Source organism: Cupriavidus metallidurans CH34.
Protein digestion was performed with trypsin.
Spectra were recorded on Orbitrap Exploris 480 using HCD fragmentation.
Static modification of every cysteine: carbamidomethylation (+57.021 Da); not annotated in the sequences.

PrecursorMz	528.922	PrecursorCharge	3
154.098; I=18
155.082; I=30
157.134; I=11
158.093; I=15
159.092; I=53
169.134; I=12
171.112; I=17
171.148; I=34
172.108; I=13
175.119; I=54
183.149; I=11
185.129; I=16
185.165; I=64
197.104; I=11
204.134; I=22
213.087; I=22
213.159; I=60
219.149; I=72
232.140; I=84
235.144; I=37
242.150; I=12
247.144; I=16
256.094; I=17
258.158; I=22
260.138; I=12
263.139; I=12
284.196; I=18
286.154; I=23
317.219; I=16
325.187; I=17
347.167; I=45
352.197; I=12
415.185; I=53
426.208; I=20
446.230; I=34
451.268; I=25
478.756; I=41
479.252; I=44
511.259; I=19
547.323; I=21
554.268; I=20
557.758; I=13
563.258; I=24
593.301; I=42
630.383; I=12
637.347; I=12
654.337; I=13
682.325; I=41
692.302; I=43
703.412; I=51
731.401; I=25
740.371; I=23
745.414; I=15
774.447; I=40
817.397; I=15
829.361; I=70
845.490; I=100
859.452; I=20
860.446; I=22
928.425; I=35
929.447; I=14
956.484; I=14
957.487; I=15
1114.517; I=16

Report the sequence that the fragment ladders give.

Precursor m/z = 528.922, charge = 3+, neutral mass = 1583.744 Da.

y series read C-terminus first; origin at water plus a proton (19.018):
y1 175.119: +156.101 = R
y2 232.140: +57.021 = G
y3 347.167: +115.027 = maybe D
y4 446.230: +99.063 = V
y5 593.301: +147.071 = F
y6 740.371: +147.070 = F
From the end of the y ladder to the whole peptide (MH+): 844.38 = an unread stretch

b fragments, read from the N-terminus, starting with one proton (1.007):
b? 426.208: +425.201 = an unread stretch
b? 554.268: +128.060 = Q
b? 682.325: +128.057 = Q

Between the cleavages of b 682.325 and y 740.371, by the precursor mass: 163.06 = Y

Combined: <gap 425.201>QQYFFV<gap 115.027>GR. These steps give only the mass of each gap.

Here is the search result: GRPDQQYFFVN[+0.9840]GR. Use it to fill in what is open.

425.201 Da is GRPD, whose residues add up to 425.202.
115.027 Da is N[+0.9840], whose residues add up to 115.027.
The peptide's calculated mass is 1583.748 Da.

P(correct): 99%
Fragment assignments:
175.119  y1
232.140  y2
347.167  y3
446.230  y4
593.301  y5
740.371  y6
426.208  b4
554.268  b5
682.325  b6
158.093  y1-NH3
197.104  b2-NH3